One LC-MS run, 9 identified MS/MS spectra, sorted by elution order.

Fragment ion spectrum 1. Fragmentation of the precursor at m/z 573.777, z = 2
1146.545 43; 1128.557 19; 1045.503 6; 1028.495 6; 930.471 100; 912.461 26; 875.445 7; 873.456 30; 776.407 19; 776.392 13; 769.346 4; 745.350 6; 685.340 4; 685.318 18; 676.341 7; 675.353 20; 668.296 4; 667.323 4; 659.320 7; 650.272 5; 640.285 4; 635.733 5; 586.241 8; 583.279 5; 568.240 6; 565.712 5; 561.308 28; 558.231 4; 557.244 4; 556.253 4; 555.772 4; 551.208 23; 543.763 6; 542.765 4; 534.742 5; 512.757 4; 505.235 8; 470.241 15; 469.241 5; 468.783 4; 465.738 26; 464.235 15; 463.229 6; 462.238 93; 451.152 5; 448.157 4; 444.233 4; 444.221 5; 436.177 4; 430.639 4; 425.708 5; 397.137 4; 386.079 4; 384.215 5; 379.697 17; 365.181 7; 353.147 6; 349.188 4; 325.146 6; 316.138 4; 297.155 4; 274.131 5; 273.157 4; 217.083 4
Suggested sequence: TDGPTNVPSMK
Estimated probability: 0.99
Ions assigned: 930.471 [y9], 462.238 [y4], 1146.545 [p], 873.456 [y8], 561.308 [y5], 912.461 [y9-18], 465.738 [y9(2+)], 675.353 [y6], 685.318 [b7], 379.697 [y7-18(2+)], 776.392 [y7], 586.241 [b6], 365.181 [y3], 1045.503 [y10], 568.240 [b6-18], 353.147 [b4-18], 444.233 [y4-18], 217.083 [b2], 668.296 [b7-17]

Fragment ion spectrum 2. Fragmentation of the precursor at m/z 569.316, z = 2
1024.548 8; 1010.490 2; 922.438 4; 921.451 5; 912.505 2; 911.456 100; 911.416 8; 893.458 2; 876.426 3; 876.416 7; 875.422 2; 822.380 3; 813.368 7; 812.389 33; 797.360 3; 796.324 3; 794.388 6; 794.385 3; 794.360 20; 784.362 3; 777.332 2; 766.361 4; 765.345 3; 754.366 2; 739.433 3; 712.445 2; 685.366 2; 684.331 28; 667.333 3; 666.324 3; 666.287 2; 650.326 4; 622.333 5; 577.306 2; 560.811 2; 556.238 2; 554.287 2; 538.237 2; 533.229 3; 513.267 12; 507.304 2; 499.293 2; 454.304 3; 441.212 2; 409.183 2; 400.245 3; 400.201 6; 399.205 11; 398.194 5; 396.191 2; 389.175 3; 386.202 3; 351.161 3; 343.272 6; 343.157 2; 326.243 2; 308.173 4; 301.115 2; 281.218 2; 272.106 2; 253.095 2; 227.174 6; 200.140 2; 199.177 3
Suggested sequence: LIVQDGIHDK
Estimated probability: 0.99
Ions assigned: 911.456 [y8], 812.389 [y7], 684.331 [y6], 1024.548 [y9], 227.174 [b2], 308.173 [internal GIH], 199.177 [a2], 739.433 [b7], 666.324 [y6-18], 454.304 [b4], 794.385 [y7-18], 301.115 [internal QDG], 253.095 [internal HD], 326.243 [b3], 893.458 [y8-18]

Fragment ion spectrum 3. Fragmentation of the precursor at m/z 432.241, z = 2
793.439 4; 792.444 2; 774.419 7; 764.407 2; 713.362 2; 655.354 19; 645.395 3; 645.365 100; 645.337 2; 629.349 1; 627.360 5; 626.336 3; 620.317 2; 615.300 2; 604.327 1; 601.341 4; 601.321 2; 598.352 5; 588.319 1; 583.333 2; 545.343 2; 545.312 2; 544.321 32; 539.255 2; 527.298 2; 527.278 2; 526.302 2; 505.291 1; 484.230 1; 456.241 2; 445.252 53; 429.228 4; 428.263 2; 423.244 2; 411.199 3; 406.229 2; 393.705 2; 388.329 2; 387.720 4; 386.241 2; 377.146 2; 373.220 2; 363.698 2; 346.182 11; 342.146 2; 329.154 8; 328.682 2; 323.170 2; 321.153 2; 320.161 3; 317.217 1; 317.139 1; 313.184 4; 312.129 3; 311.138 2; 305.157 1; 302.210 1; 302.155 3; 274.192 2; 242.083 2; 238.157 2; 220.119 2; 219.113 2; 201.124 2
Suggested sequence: AFTVVNGR
Estimated probability: 0.99
Ions assigned: 645.365 [y6], 445.252 [y4], 544.321 [y5], 346.182 [y3], 329.154 [y3-17], 774.419 [y7-18], 627.360 [y6-18], 313.184 [internal VVN], 387.720 [y7-18(2+)], 320.161 [b3], 302.155 [b3-18], 792.444 [y7], 527.298 [y5-17], 219.113 [b2], 201.124 [internal TV]

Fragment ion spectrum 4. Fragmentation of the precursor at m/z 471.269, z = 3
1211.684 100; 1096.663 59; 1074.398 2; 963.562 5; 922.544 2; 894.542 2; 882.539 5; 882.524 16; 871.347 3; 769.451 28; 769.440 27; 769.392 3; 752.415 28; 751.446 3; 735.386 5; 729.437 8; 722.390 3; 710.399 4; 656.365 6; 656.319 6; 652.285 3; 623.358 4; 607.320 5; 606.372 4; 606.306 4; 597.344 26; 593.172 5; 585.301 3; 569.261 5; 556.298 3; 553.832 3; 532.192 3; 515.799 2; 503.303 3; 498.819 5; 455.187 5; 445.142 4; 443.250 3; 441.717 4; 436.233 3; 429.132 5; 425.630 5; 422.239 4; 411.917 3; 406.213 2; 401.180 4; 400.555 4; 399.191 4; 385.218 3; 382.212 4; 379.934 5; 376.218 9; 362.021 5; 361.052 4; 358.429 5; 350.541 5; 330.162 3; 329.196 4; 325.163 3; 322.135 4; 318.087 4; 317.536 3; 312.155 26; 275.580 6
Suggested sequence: SIDTLIPVGRGQR
Estimated probability: 0.85
Ions assigned: 1211.684 [y11], 1096.663 [y10], 752.415 [y7-17], 769.440 [y7], 597.344 [y11-18(2+)], 882.524 [y8], 399.191 [b4-18], 385.218 [y7(2+)], 556.298 [y5-17], 443.250 [internal IDTL]

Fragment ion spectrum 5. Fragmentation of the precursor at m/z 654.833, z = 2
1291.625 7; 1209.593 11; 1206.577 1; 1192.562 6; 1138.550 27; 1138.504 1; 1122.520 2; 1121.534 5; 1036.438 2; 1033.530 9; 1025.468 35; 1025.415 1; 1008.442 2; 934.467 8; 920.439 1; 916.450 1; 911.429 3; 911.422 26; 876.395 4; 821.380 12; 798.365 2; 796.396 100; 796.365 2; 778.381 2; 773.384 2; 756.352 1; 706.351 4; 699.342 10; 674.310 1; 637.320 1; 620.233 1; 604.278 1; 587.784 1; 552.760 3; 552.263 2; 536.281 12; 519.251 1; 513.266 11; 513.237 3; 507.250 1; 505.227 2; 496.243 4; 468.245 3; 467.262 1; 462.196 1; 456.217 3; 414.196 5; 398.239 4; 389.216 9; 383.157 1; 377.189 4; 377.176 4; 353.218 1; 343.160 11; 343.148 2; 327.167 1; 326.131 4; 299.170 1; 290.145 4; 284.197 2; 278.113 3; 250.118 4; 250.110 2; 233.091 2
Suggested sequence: VALNDPYFVDR
Estimated probability: 0.99
Ions assigned: 796.396 [y6], 1025.468 [y8], 1138.550 [y9], 536.281 [y4], 1209.593 [y10], 513.266 [b5], 343.160 [internal LND], 699.342 [y5], 389.216 [y3], 1192.562 [y10-17], 414.196 [internal ALND], 1121.534 [y9-17], 398.239 [b4], 290.145 [y2], 496.243 [b5-17], 456.217 [y7(2+)], 513.237 [y8(2+)], 911.429 [y7], 1008.442 [y8-17], 284.197 [b3], 778.381 [y6-18], 773.384 [b7], 299.170 [internal ALN], 519.251 [y4-17], 920.439 [b8], 756.352 [b7-17]
Probable co-eluting peptide: NYVIDTVEMAR/2 at m/z 655.82, with 278.113 [b2], 706.351 [y6], 821.380 [y7], 934.467 [y8], 1033.530 [y9]

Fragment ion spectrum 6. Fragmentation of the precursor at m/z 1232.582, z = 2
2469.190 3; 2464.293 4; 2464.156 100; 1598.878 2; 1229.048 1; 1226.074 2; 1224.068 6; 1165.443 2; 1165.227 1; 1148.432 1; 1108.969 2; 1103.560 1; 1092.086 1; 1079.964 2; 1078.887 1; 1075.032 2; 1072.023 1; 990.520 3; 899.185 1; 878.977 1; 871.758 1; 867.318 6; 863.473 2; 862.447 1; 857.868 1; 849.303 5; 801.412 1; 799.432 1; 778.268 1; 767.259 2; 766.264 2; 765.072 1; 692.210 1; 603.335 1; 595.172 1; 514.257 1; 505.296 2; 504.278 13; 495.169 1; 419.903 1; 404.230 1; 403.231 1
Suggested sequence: DYSNDGGGTPSNPIVQSATVTVER
Estimated probability: 0.90
Ions assigned: 2464.156 [p], 504.278 [y4], 867.318 [b9], 1224.068 [p-17(2+)], 849.303 [b9-18], 990.520 [y9], 1165.443 [b12], 766.264 [b8], 692.210 [b7-17], 799.432 [y15(2+)], 862.447 [y8], 1148.432 [b12-17], 403.231 [y3], 603.335 [y5]

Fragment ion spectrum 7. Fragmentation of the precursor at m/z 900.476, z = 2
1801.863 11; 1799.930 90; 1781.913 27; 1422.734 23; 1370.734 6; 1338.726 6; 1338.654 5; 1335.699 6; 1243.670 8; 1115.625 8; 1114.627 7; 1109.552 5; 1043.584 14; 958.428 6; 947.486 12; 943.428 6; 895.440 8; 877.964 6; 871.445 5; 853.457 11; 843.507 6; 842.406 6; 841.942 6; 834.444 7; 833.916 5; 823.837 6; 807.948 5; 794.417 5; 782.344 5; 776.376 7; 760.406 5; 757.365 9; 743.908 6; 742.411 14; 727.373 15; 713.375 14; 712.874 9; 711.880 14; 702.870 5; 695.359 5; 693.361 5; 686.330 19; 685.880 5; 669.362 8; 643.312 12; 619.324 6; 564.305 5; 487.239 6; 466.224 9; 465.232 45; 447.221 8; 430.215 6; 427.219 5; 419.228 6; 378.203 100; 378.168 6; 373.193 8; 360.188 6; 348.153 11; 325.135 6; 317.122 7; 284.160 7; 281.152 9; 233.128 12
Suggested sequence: GQMLGAGAAEASGVLIQAR
Estimated probability: 0.90
Ions assigned: 686.330 [b8], 1043.584 [y10], 742.411 [y16(2+)], 757.365 [b9], 1115.625 [y11 13C], 317.122 [b3], 1114.627 [y11], 487.239 [b5], 843.507 [y8], 430.215 [b4], 1370.734 [y15], 685.880 [y15(2+)], 807.948 [y17(2+)]

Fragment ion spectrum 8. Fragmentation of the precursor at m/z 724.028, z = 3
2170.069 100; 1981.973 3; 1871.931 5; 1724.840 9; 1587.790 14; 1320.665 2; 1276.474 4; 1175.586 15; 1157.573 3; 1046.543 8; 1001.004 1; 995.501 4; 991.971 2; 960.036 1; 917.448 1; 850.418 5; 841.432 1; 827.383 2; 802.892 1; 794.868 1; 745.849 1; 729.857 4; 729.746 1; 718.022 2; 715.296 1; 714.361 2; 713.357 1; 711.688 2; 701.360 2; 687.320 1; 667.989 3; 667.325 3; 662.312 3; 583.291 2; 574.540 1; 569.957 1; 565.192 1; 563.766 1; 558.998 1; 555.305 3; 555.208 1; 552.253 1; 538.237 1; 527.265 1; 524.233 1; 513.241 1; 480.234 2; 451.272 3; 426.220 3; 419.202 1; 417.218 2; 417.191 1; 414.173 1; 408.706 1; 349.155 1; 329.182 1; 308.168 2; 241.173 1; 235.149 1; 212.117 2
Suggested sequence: AVQFHPVTDEPVHFDLYR
Estimated probability: 0.99
Ions assigned: 2170.069 [p], 1175.586 [y9], 1587.790 [y13], 1724.840 [y14], 1046.543 [y8], 850.418 [y6], 1871.931 [y15], 995.501 [b9], 1157.573 [y9-18], 1981.973 [y16-18], 555.305 [a5], 667.325 [y16(3+)], 451.272 [y3], 583.291 [b5], 718.022 [p-18(3+)], 991.971 [y16-17(2+)], 1320.665 [b12], 687.320 [y11-18(2+)], 713.357 [y5], 802.892 [b14(2+)]

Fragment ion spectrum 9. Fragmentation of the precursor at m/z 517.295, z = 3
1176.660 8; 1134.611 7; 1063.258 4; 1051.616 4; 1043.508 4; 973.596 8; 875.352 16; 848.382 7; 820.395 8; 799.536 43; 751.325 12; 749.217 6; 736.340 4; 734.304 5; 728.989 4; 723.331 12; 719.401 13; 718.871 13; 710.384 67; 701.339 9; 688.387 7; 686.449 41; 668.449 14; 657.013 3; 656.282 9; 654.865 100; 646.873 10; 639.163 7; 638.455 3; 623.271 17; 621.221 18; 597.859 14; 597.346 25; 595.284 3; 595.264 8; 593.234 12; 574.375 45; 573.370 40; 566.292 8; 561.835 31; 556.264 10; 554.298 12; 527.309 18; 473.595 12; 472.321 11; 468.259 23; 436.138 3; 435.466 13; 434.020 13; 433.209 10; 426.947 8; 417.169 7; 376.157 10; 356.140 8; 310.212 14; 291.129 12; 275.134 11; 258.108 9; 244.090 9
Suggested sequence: LQDAADHLLTIIAR
Estimated probability: 0.99
Ions assigned: 654.865 [y12(2+)], 710.384 [y13-17(2+)], 799.536 [y7], 686.449 [y6], 573.370 [y5], 561.835 [y10(2+)], 597.346 [y11(2+)], 668.449 [y6-18], 751.325 [b7], 472.321 [y4], 258.108 [internal DAA], 244.090 [internal QD], 1176.660 [y11-17], 688.387 [b13(2+)], 734.304 [b7-17], 1051.616 [y9]

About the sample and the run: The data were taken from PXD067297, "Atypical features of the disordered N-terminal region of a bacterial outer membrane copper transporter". This sample is of Caulobacter vibrioides NA1000 origin. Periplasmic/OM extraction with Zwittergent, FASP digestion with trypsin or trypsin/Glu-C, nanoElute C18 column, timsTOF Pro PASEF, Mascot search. Conditions of this sample: strain: NA1000; medium: PYE. The digesting enzyme was trypsin. MS instrument: timsTOF Pro.